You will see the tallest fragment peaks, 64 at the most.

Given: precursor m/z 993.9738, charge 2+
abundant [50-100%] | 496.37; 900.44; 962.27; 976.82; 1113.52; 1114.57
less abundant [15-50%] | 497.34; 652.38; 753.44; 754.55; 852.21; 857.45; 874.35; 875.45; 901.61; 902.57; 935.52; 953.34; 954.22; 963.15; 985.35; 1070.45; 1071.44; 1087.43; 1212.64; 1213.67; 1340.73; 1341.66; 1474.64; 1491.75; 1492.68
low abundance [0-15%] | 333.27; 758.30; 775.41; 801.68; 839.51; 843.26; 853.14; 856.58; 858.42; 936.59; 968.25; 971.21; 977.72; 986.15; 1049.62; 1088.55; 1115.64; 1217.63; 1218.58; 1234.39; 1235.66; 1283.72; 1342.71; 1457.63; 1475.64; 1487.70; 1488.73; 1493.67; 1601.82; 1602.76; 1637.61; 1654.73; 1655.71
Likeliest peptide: GQVTNM[Oxidation]GAVNVM[Oxidation]TGVYTGR
P(correct): 99%
Alternatives: none found
Modifications: oxidation on M6 and oxidation on M12
Calculated monoisotopic mass: 1985.9299 Da
Matched intensity: 64%
Source protein: Phosphoenolpyruvate carboxykinase (ATP) (pckA, Q8A414)
Protein's organism: Bacteroides thetaiotaomicron
Observed mass: 1985.933 Da
Residues whose order the peaks leave open: G1-V3, N10-V11, G14-V15, T17-R19
Ion assignments: 333.27 = y3+, 496.37 = y4+, 497.34 = y4+ isotope, 652.38 = y6+, 753.44 = y7+, 754.55 = y7+ isotope, 758.30 = b8-NH3+, 775.41 = b8+, 801.68 = y15++, 852.21 = y16++, 857.45 = b9-NH3+, 858.42 = b9-NH3+ isotope, 874.35 = b9+, 875.45 = b9+ isotope, 900.44 = y8+, 985.35 = p-H2O++, 1070.45 = b11-NH3+, 1087.43 = b11+, 1088.55 = b11+ isotope, 1113.52 = y10+, 1114.57 = y10+ isotope, 1212.64 = y11+, 1213.67 = y11+ isotope, 1217.63 = b12-NH3+, 1218.58 = b12-NH3+ isotope, 1283.72 = y12+, 1340.73 = y13+, 1341.66 = y13+ isotope, 1474.64 = b15-NH3+, 1475.64 = b15-NH3+ isotope, 1487.70 = y14+, 1491.75 = b15+, 1492.68 = b15+ isotope, 1601.82 = y15+, 1602.76 = y15+ isotope, 1654.73 = b16+, 1655.71 = b16+ isotope

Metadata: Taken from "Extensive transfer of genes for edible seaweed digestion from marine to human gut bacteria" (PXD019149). organism=Bacteroides thetaiotaomicron. Experimental condition: strain: 3731. Cleavage enzyme: trypsin. Tandem mass spectra were obtained on LTQ Orbitrap Classic. Low-resolution MS/MS; allow 0.5 m/z on fragment masses.